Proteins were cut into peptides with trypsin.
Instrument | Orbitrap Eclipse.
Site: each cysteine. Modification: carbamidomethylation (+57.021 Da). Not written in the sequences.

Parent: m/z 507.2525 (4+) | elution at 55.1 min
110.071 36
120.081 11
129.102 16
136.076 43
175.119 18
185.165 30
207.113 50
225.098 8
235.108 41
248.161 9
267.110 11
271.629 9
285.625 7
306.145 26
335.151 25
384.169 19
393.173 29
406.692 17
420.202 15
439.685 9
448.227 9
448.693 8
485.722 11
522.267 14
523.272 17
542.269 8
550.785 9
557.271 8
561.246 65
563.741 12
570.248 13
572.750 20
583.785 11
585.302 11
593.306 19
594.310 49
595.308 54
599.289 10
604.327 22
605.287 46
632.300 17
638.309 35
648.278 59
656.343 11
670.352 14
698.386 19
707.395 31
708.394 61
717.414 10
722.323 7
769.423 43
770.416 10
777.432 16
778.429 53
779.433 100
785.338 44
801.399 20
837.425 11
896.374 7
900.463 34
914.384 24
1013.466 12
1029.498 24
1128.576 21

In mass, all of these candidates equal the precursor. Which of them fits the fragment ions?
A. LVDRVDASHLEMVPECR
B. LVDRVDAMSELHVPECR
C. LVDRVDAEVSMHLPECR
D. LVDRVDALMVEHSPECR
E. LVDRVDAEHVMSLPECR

Option D, LVDRVDALMVEHSPECR. Matches among the b and y ions: 8 for A, 9 for B, 8 for C, 13 for D and 8 for E.

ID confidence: 99%
Interpreted peaks: [(175.12, "y1"), (335.15, "y2"), (561.25, "y4"), (648.28, "y5"), (785.34, "y6"), (393.17, "y6 2+"), (914.38, "y7"), (572.75, "y9 2+"), (722.32, "y12 2+"), (605.29, "y15 3+"), (638.31, "y16 3+"), (698.39, "b6"), (769.42, "b7"), (384.17, "y6-H2O 2+"), (896.37, "y7-H2O"), (448.69, "y7-H2O 2+"), (563.74, "y9-H2O 2+"), (837.43, "b15-H2O 2+"), (185.17, "a2"), (110.07, "H immonium")]